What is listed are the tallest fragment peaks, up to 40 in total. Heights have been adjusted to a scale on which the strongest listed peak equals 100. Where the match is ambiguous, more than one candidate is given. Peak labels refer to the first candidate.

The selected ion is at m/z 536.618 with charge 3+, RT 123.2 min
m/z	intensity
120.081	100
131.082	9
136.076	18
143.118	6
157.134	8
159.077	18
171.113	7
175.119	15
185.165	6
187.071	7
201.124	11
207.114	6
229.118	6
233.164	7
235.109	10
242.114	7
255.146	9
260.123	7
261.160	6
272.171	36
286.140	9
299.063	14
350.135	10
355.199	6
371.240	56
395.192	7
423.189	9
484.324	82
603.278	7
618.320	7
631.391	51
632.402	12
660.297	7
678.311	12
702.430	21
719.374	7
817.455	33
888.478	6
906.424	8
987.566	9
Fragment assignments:
| m/z | ion |
|---|---|
| 120.081 | imm(F) |
| 131.082 | a2 |
| 143.118 | int. LG-CO |
| 159.077 | b2 |
| 171.113 | int. LG |
| 175.119 | y1 |
| 187.071 | int. DA |
| 201.124 | int. SL |
| 207.114 | int. SF-CO |
| 229.118 | int. ID |
| 233.164 | int. FL-CO |
| 235.109 | int. SF |
| 255.146 | y2-NH3 |
| 261.160 | int. FL |
| 272.171 | y2 |
| 286.140 | int. GID |
| 350.135 | int. SFD |
| 371.240 | y3 |
| 484.324 | y4 |
| 603.278 | b6-H2O |
| 631.391 | y5 |
| 660.297 | b7-H2O |
| 678.311 | b7 |
| 702.430 | y6 |
| 817.455 | y7 |
| 906.424 | b9 |
| 987.566 | y9 |
Suggested sequence: ASFDSLGIDAFLVPR 0.99
Matched intensity: 83%

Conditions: Protein digestion was performed with trypsin. The mass spectrometer used was Orbitrap Exploris 480, with HCD as the fragmentation method.